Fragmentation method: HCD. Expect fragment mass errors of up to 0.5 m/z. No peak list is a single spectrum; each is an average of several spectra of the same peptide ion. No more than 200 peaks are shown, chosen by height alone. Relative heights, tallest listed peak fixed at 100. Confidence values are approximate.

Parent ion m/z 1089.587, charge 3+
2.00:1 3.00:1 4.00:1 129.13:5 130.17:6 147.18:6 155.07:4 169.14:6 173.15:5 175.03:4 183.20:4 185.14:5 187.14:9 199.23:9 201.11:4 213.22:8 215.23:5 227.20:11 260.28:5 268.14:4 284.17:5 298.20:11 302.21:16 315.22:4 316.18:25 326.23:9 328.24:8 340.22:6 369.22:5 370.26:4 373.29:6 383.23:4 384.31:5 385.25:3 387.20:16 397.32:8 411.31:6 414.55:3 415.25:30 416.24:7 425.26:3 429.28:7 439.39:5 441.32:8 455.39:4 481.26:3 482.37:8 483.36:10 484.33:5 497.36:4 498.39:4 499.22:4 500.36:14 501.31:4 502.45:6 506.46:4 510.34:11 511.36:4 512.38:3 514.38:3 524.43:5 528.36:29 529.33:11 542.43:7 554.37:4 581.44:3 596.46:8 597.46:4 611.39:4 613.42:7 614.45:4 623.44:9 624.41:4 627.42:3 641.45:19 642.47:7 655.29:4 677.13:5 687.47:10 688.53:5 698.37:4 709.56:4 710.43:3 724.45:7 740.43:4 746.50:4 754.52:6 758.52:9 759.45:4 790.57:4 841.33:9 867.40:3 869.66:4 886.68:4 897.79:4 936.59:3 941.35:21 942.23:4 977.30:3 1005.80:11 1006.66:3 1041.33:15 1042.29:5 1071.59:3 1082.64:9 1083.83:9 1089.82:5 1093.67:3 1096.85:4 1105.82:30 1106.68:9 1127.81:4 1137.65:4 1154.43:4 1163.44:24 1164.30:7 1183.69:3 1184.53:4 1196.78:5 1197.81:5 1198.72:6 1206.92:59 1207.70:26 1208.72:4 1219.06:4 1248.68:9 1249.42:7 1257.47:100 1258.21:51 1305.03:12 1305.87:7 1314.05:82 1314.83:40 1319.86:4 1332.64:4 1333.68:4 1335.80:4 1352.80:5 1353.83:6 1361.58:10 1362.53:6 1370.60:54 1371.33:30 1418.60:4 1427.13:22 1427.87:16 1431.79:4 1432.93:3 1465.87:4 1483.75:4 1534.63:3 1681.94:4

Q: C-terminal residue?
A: K, lysine.

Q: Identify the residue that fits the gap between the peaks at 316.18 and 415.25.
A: The gap amounts to 99.07; the matching residue is valine (V) at residue mass 99.07.

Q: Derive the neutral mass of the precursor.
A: Neutral mass: 3265.739 Da; formula: (m/z − 1.00728) × 3.

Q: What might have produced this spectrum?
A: LSDVLLLTSDEAESLTNIRNPVQAGQELLK
Reliability: 0.99

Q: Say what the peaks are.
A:
147.18  y1
260.28  y2
373.29  y3
187.14  y3^2+
502.45  y4
687.47  y6
758.52  y7
1082.64  y10
1196.78  y11
1352.80  y12
1465.87  y13
841.33  y15^2+
941.35  y17^2+
1005.80  y18^2+
1041.33  y19^2+
1105.82  y20^2+
1163.44  y21^2+
1206.92  y22^2+
1257.47  y23^2+
1314.05  y24^2+
1370.60  y25^2+
1427.13  y26^2+
201.11  b2
316.18  b3
415.25  b4
528.36  b5
641.45  b6
754.52  b7
129.13  y1-H2O
740.43  y7-H2O
1335.80  y12-NH3
298.20  b3-H2O
397.32  b4-H2O
510.34  b5-H2O
623.44  b6-H2O
173.15  a2
387.20  a4
500.36  a5
416.24  b4 isotope
511.36  b5-H2O isotope
529.33  b5 isotope
624.41  b6-H2O isotope
642.47  b6 isotope
688.53  y6 isotope
759.45  y7 isotope

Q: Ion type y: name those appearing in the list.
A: y1, y2, y3, y4, y6, y7, y10, y11, y12, y13, y15, y17, y18, y19, y20, y21, y22, y23, y24, y25 and y26.